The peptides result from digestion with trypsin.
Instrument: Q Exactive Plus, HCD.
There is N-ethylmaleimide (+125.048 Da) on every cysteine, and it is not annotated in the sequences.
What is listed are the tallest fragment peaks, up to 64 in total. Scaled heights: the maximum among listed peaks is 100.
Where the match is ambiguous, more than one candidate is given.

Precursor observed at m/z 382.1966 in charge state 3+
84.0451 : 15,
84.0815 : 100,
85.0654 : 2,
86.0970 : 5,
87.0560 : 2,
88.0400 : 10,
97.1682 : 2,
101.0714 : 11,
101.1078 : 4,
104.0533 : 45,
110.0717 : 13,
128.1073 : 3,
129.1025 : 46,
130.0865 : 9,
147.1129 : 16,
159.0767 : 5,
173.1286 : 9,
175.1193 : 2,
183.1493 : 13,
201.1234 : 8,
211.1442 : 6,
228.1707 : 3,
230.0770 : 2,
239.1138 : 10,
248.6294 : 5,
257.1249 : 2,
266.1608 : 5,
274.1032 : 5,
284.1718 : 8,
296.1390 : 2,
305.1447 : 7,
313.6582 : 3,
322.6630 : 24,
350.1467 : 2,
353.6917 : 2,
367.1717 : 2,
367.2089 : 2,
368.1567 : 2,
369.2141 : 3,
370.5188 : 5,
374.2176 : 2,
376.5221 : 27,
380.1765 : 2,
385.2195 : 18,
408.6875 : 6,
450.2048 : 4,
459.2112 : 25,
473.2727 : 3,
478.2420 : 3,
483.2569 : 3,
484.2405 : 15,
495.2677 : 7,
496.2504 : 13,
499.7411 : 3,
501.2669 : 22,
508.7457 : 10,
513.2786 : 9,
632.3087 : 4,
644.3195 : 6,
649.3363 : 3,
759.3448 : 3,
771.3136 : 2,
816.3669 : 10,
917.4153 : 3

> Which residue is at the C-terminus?
It is lysine (K).

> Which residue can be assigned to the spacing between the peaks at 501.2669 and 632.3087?
Subtraction gives 131.0418, which matches the residue mass of methionine (M) (131.0405).

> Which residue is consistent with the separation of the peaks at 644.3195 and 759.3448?
Gap of 115.0253 observed, consistent with residue mass 115.0269 for aspartate (D).

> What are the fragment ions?
147.1129 → y1
284.1718 → y2
385.2195 → y3
513.2786 → y4
644.3195 → y5
322.6630 → y5(2+)
759.3448 → y6
380.1765 → y6(2+)
816.3669 → y7
408.6875 → y7(2+)
917.4153 → y8
459.2112 → y8(2+)
508.7457 → y9(2+)
228.1707 → b2
501.2669 → b5
632.3087 → b6
499.7411 → b9(2+)
129.1025 → y1-H2O
130.0865 → y1-NH3
266.1608 → y2-H2O
367.2089 → y3-H2O
495.2677 → y4-H2O
496.2504 → y4-NH3
248.6294 → y4-NH3(2+)
313.6582 → y5-H2O(2+)
450.2048 → y8-H2O(2+)
211.1442 → b2-NH3
369.2141 → b4-NH3
483.2569 → b5-H2O
484.2405 → b5-NH3
101.1078 → a1
473.2727 → a5
376.5221 → prec-NH3(3+)
159.0767 → internal TG
173.1286 → internal VT-CO
201.1234 → internal VT
239.1138 → internal TH
274.1032 → internal TGD
367.1717 → internal QTH
84.0451 → Q-NH3 immonium
84.0815 → K-NH3 immonium
88.0400 → D immonium
101.0714 → Q immonium
104.0533 → M immonium
110.0717 → H immonium

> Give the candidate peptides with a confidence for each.
KVTGDMQTHK (prob. 99%)

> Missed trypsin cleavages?
1 missed, following K1.

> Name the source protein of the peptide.
Adenylyl cyclase-associated protein (capt, Q9VPX6), residues 585 to 594.

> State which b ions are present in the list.
b2, b5, b6 and b9.